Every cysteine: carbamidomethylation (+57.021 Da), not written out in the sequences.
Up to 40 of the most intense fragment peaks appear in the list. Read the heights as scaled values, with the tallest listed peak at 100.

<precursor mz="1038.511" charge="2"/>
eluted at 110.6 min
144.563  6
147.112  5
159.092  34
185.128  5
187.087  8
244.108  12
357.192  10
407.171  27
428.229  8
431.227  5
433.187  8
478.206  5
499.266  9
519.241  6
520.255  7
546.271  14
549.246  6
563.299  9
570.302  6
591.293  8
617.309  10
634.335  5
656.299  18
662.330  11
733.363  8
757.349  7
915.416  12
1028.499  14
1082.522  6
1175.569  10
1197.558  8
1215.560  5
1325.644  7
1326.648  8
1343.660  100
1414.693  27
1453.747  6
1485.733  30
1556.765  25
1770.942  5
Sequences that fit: {"YGWLAAAPAFISATHQEDK": "very strong"}
Calculated mass: 2075.0112 Da
Intensity explained: 79%
Bond coverage: 12 of 18
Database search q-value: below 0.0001
Protein's organism: Dicentrarchus labrax
Precursor neutral mass: 2075.007 Da
Residues the ladder does not order: Y1-W3, P8-A9, S12-A13, Q16-D18
Assignments:
147.112 y1
159.092 Imm-W
185.128 internal LA
244.108 internal GW
357.192 internal GWL
407.171 b3
428.229 internal GWLA
519.241 y4
520.255 b4
563.299 a5
591.293 b5
634.335 a6
656.299 y5
662.330 b6
733.363 b7
757.349 y6
915.416 y8
1028.499 y9
1175.569 y10
1325.644 y12-18
1326.648 y12-18 13C
1343.660 y12
1414.693 y13
1485.733 y14
1556.765 y15

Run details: The sample comes from Dicentrarchus labrax. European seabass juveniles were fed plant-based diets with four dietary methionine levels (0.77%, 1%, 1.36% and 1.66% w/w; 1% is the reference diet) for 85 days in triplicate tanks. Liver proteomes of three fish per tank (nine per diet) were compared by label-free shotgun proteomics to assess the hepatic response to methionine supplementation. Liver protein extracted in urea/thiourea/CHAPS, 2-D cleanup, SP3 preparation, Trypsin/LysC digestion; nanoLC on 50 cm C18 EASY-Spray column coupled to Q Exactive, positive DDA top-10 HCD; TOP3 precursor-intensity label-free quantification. Sample conditions: material: liver; time: 85 days of feeding. The protease here was trypsin. Measured on Q Exactive.